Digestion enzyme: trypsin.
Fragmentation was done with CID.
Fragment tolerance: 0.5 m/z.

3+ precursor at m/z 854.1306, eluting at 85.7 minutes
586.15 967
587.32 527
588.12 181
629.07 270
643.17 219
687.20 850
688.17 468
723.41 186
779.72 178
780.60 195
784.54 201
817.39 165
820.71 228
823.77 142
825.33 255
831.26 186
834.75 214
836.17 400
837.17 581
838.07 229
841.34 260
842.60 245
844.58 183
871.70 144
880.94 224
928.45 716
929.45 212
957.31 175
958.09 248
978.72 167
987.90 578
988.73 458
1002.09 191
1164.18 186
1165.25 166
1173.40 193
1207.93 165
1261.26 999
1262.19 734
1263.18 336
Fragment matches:
y5 586.15
b6 629.07
y6 687.20
y6 isotope 688.17
b15++ 723.41
b16++ 779.72
y16++ 836.17
b17++ 837.17
b18++ 880.94
b19-H2O++ 928.45
b20++ 987.90
y23++ 1173.40
b24++ 1207.93
Call: TIVSEVSSSSAAQVVLDSLTPQLTK (prob. 90%)
Share of listed intensity explained: 44%
Backbone bonds with an ion: 10 of 24
Order not fixed by the main ion series: T1-I2, V3-V6, S10-V15, P21-T24